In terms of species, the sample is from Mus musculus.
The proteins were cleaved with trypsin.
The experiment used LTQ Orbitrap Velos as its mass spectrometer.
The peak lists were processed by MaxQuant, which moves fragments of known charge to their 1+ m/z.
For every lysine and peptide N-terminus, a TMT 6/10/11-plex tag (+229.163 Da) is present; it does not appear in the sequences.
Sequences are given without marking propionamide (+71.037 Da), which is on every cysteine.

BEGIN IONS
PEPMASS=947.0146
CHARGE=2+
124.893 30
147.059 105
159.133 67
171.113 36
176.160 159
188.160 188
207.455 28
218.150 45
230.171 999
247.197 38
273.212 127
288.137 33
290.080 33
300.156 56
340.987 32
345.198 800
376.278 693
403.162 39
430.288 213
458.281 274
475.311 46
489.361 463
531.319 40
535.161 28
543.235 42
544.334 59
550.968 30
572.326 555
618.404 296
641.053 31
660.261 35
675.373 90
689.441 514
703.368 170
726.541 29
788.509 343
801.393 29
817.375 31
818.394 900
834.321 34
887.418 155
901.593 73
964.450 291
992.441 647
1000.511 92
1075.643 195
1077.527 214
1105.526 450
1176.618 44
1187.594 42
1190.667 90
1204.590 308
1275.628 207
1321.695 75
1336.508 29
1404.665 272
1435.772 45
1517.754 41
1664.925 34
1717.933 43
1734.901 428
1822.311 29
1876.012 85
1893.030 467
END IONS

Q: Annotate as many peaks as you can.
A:
m/z 376.278: y1
m/z 489.361: y2
m/z 618.404: y3
m/z 689.441: y4
m/z 788.509: y5
m/z 901.593: y6
m/z 1075.643: y7
m/z 1190.667: y8
m/z 345.198: b1
m/z 458.281: b2
m/z 572.326: b3
m/z 703.368: b4
m/z 818.394: b5
m/z 992.441: b6
m/z 1105.526: b7
m/z 1204.590: b8
m/z 1275.628: b9
m/z 1404.665: b10
m/z 1517.754: b11
m/z 430.288: a2
m/z 544.334: a3
m/z 675.373: a4
m/z 964.450: a6
m/z 1077.527: a7
m/z 1893.030: parent
m/z 171.113: internal VA
m/z 288.137: internal CI
m/z 290.080: internal DC
m/z 300.156: internal VAE
m/z 230.171: tag ion

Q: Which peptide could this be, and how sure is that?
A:
  DLNMDCIVAEIK, probability 0.99

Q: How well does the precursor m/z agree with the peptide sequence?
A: Theoretical m/z 947.0149; mass error -0.3 ppm.

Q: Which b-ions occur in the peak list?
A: b1, b2, b3, b4, b5, b6, b7, b8, b9, b10 and b11.